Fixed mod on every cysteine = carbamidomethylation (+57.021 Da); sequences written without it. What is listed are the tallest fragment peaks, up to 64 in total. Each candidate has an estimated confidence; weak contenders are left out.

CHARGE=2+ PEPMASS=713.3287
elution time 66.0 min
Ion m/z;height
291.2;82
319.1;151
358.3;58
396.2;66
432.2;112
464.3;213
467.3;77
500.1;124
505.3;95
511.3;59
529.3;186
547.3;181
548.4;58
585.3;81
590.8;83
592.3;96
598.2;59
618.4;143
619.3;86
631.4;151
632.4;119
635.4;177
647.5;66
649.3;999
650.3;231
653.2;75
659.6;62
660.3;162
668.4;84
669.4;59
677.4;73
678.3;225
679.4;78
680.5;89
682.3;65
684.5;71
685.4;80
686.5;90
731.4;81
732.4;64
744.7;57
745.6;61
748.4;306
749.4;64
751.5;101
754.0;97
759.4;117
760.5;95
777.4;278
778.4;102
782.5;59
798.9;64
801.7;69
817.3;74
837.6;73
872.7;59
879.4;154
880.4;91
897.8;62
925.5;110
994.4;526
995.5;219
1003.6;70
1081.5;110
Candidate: (ac)-EFIDMVGQGTMR
Chance of being right: 0.85
Next best: -
Monoisotopic mass: 1424.6428 Da | Explained intensity: 57% | Bond coverage: 7 of 11 | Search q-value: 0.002 | Protein: RNA helicase (TCDM_07268, V5BEY7) | Position in protein: 264-275 | Protein's organism: Trypanosoma cruzi | Measured neutral mass: 1424.643 Da
Interpreted peaks:
464.3: y4
592.3: y5
649.3: y6
748.4: y7
879.4: y8
994.4: y9
319.1: b2
432.2: b3
547.3: b4
678.3: b5
777.4: b6
631.4: y6-18
731.4: y7-17
529.3: b4-18
660.3: b5-18
759.4: b6-18
817.3: b7-17
291.2: a2
548.4: b4 M+1
679.4: b5 M+1
778.4: b6 M+1
880.4: y8 M+1
995.5: y9 M+1

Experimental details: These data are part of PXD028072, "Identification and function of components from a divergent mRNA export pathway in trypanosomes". The sample comes from Trypanosoma cruzi Dm28c. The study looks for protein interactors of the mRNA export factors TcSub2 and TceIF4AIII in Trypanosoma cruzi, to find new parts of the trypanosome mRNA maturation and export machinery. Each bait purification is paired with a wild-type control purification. Conditions of this sample: strain: Dm28c; treatment: pull-down bait TcSub2. The proteins were cleaved with trypsin. Analysis was carried out on LTQ Orbitrap XL ETD. Fragments were measured at unit resolution, so match them within 0.5 m/z.